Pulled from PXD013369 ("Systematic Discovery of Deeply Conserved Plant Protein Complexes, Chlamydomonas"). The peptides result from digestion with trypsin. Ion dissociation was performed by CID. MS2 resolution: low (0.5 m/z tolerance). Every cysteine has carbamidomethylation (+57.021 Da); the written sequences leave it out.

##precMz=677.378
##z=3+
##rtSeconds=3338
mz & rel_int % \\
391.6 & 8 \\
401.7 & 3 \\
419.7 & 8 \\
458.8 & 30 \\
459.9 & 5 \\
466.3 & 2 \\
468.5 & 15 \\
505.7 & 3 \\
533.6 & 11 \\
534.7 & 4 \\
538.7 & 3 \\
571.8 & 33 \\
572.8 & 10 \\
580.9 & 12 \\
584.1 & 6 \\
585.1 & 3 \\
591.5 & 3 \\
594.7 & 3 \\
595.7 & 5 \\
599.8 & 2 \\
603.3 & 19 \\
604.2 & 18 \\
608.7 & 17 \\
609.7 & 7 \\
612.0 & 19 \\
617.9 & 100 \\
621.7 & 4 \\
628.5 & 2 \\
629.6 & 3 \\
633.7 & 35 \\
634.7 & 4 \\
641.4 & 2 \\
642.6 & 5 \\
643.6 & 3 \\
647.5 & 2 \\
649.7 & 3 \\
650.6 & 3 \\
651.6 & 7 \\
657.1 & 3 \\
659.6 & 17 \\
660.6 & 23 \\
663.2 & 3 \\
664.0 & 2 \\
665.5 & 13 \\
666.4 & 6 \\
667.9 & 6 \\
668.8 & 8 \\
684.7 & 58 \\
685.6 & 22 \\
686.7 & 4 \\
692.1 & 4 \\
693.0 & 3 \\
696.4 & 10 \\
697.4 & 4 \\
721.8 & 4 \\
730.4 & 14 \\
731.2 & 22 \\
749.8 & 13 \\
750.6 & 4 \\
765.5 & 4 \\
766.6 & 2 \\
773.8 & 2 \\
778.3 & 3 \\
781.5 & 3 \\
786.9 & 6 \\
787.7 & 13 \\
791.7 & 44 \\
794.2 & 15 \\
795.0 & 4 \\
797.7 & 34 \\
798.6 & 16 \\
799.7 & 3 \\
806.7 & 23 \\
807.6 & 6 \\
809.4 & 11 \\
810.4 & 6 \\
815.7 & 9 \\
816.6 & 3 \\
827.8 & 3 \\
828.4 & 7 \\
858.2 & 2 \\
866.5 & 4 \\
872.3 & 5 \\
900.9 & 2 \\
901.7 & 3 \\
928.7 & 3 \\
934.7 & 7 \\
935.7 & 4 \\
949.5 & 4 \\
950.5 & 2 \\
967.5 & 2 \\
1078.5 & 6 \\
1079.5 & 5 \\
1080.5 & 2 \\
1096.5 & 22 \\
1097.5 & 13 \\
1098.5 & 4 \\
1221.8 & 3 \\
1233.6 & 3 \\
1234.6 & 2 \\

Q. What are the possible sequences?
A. [Gln->pyro-Glu]-QLGHNYIGTEHILLGLLR (very high)

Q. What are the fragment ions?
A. {"y6": 684.7, "y7": 797.7, "y5": 571.8, "y4": 458.8, "y14²⁺ or b15-H2O²⁺": 806.7, "y6 M+1": 685.6, "b10": 1096.5, "y7 M+1": 798.6, "b13²⁺": 730.4, "y13²⁺": 749.8, "b10 M+1": 1097.5, "b7": 809.4, "b5": 533.6, "b6": 696.4, "y5 M+1": 572.8, "b15²⁺": 815.7, "y8": 934.7, "b7 M+1": 810.4, "y4 M+1": 459.9, "b8": 866.5, "b5 M+1": 534.7, "y8 M+1": 935.7, "b6 M+1": 697.4, "b9": 967.5}

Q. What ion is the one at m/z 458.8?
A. You are looking at y4 at m/z 458.8, which corresponds to the last 4 residues (GLLR), charge 1+.